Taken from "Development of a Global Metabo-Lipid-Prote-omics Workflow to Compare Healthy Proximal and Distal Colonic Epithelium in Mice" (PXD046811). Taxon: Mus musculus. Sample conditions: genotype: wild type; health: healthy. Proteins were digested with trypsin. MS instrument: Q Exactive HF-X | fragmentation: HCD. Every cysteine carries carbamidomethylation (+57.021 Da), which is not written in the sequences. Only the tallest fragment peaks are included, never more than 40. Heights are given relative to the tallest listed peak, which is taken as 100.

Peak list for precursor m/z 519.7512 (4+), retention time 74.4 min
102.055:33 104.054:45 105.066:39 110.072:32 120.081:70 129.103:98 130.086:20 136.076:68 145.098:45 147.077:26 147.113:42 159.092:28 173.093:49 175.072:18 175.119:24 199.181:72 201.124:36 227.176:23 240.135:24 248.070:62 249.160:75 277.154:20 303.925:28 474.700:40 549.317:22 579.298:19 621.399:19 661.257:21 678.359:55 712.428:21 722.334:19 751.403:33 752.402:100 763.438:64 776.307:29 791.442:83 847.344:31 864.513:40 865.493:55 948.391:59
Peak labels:
* 102.06 = immonium E
* 104.05 = immonium M
* 110.07 = immonium H
* 129.10 = y(1)-H2O
* 130.09 = y(1)-NH3
* 147.11 = y(1)
* 199.18 = a(2)
* 227.18 = b(2)
* 474.70 = y(8)++
* 712.43 = b(6)
* 776.31 = y(6)
* 847.34 = y(7)
* 948.39 = y(8)
Candidate: IIEKDIMEGVTADDHMMK (confidence 90%)
Mods: none; Formula: C87H146N22O30S3; Precursor mass error: +0.9 ppm; Explained intensity: 32%; Backbone bonds with an ion: 6 of 17; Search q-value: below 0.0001; Observed mass: 2074.976 Da; Stretches of unproven order: E3-I6, M7-V10, D13-M17